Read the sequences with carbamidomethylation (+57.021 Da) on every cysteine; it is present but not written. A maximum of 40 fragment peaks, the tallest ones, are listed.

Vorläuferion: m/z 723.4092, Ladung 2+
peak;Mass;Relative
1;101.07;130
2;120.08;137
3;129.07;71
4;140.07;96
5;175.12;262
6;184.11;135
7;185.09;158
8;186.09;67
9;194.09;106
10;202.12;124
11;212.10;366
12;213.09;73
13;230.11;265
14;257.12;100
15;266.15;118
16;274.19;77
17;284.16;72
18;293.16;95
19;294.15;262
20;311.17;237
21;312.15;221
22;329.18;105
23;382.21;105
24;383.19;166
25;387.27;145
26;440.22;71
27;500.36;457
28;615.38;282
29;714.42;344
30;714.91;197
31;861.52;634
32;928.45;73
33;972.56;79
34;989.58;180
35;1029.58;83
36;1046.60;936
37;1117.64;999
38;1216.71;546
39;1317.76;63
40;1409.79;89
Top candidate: QTVAGQFVDILVR
Conf.: secure
Modified residues: none
Monoisotopic mass: 1444.8038 Da
Explained intensity: 81%
From protein: Pyruvate dehydrogenase (Ubiquinone) (poxB, A0ABY3YVT6)
Taxon: Streptomyces rimosus
Neutral mass: 1444.804 Da
Order not shown by the fragments: F7-V8
Assigned peaks: 1117.64 (y10), 1046.60 (y9), 861.52 (y7), 1216.71 (y11), 500.36 (y4), 212.10 (b2-H2O), 615.38 (y5), 230.11 (b2), 175.12 (y1), 311.17 (b3-H2O), 312.15 (b3-NH3), 989.58 (y8), 383.19 (b4-NH3), 387.27 (y3), 120.08 (imm F), 101.07 (a1), 202.12 (a2), 382.21 (b4-H2O), 329.18 (b3), 257.12 (internal AGQ), 1029.58 (y9-NH3), 972.56 (y8-NH3), 274.19 (y2), 928.45 (b9-H2O), 213.09 (b2-NH3), 129.07 (internal AG), 440.22 (b5-NH3), 186.09 (internal GQ), 1317.76 (y12)

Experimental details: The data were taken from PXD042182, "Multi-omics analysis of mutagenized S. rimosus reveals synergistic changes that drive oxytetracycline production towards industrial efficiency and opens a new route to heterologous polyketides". In terms of species, the sample is from Streptomyces rimosus subsp. rimosus. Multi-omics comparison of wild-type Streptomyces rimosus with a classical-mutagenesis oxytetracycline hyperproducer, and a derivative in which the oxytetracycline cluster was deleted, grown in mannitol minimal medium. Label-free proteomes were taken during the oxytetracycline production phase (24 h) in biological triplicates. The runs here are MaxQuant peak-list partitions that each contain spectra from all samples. Experimental condition: material: cells. Protein digestion was performed with trypsin. The data come from Q Exactive HF. Note that fragments of known charge are reported as if singly charged.